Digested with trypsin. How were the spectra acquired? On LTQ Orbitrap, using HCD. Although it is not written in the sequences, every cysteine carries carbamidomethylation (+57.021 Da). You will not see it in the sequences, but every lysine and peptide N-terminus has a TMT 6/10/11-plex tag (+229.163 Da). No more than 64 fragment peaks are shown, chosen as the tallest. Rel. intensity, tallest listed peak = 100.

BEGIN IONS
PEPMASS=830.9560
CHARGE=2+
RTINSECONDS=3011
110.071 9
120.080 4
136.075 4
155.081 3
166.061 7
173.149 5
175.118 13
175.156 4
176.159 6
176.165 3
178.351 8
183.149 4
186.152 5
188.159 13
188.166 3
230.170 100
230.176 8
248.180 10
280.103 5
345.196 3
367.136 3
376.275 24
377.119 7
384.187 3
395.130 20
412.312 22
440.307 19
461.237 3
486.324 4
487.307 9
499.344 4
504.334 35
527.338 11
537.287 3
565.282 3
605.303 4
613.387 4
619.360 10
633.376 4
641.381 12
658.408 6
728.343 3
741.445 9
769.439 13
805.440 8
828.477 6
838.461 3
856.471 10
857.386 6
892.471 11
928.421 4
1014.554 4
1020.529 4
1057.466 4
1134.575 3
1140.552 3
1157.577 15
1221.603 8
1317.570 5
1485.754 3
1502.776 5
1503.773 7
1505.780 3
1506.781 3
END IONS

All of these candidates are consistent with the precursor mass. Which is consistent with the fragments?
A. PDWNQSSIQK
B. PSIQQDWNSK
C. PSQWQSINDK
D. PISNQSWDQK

D, peptide PISNQSWDQK.

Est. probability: 99%
Fragment ions: 230.170 -> tag ion | 504.334 -> y2 | 376.275 -> y1 | 412.312 -> a2 | 440.307 -> b2 | 1157.577 -> b8 | 769.439 -> b5 | 641.381 -> b4 | 527.338 -> b3 | 892.471 -> y5 | 619.360 -> y3 | 856.471 -> b6 | 741.445 -> a5 | 487.307 -> y2-NH3 | 1221.603 -> y8 | 805.440 -> y4 | 828.477 -> a6 | 499.344 -> a3 | 486.324 -> y2-H2O | 613.387 -> a4 | 1020.529 -> y6 | 1134.575 -> y7 | 838.461 -> b6-H2O | 1140.552 -> b8-NH3